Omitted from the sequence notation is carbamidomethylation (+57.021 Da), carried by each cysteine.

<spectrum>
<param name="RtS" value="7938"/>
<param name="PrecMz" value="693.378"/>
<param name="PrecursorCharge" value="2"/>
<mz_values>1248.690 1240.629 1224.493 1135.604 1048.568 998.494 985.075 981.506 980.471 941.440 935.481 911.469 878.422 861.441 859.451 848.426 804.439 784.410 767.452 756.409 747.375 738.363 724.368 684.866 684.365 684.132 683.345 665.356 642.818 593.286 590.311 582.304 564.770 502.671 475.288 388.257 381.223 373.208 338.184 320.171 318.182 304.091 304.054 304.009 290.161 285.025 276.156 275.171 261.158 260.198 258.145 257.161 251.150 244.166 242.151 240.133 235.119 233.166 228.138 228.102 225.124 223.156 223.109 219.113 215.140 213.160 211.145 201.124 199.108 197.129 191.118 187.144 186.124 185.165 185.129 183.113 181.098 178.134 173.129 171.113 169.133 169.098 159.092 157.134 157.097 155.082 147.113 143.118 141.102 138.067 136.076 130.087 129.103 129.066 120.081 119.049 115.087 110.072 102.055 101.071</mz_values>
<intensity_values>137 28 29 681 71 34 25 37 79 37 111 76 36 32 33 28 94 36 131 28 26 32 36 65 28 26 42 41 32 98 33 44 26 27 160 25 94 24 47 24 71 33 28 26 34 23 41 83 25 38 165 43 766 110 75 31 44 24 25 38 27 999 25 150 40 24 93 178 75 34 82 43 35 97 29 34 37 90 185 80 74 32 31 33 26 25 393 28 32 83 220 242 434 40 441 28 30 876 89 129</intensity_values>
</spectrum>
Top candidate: HISLMTLDSLQK
Certainty: 0.99
Formula: C60H104N16O19S
Monoisotopic mass: 1384.7384 Da
Precursor neutral mass: 1384.741 Da
Stretches of unproven order: none
Matched peaks: {"Q immonium": 101.071, "H immonium": 110.072, "y1-18": 129.103, "y1-17": 130.087, "y1": 147.113, "int. IS-28": 173.129, "int. IS-18": 183.113, "int. TL-28": 187.144, "int. TL-18": 197.129, "int. IS": 201.124, "int. TL": 215.140, "a2": 223.156, "int. LQ": 242.151, "b2": 251.150, "y2-18": 257.161, "y2-17": 258.145, "y2": 275.171, "b3-18": 320.171, "b3": 338.184, "y3": 388.257, "y4": 475.288, "b5": 582.304, "y5": 590.311, "b6-18": 665.356, "b6": 683.345, "parent-18^2": 684.365, "parent-17^2": 684.866, "y7": 804.439, "b8": 911.469, "y8": 935.481, "b9-18": 980.471, "b9": 998.494, "y9": 1048.568, "y10": 1135.604, "y11": 1248.690}

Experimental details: The sample was obtained from Homo sapiens. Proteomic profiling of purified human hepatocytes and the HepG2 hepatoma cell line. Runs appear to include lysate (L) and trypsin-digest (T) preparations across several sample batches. The sample: method: Q Exactive, LC-MS/MS. Fragmented using HCD.